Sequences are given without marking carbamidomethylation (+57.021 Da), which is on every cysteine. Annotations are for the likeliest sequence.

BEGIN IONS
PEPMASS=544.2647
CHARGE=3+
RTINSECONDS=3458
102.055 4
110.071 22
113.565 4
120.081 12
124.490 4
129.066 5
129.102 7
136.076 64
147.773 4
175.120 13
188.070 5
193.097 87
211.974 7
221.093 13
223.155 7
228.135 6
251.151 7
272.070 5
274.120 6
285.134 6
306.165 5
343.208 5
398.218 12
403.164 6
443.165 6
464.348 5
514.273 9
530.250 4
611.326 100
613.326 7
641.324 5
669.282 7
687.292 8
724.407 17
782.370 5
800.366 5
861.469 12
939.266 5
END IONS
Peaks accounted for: 175.120 (y1 +R), 343.208 (y3 +PA), 514.273 (y5 +GN), 611.326 (y6 +P), 306.165 (y6 2+), 724.407 (y7 +I), 861.469 (y8 +H), 641.324 (y11 2+ +CLF), 221.093 (b2 +GY), 193.097 (a2), 223.155 (internal HI-CO), 251.151 (internal HI), 274.120 (internal CL), 285.134 (internal FH), 398.218 (internal LFH), 403.164 (internal ECL), 102.055 (imm E), 110.071 (imm H), 120.081 (imm F), 136.076 (imm Y)
Assignment: GYECLFHIPGNPAR (confident)
PTMs: only the fixed ones
Chemical formula: C73H107N21O20S
Explained intensity: 81%
Bonds covered: 8 of 13
Protein: Plexin-A1 (Plxna1, A0A8I6AGW9)
Location: 840-853
Organism: Rattus norvegicus
Residues the ladder does not order: G1-Y2, C4-F6, G10-N11, P12-A13

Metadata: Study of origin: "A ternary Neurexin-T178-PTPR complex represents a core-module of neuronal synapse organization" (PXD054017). The study covers Mus musculus and Rattus norvegicus. The digest was prepared with trypsin.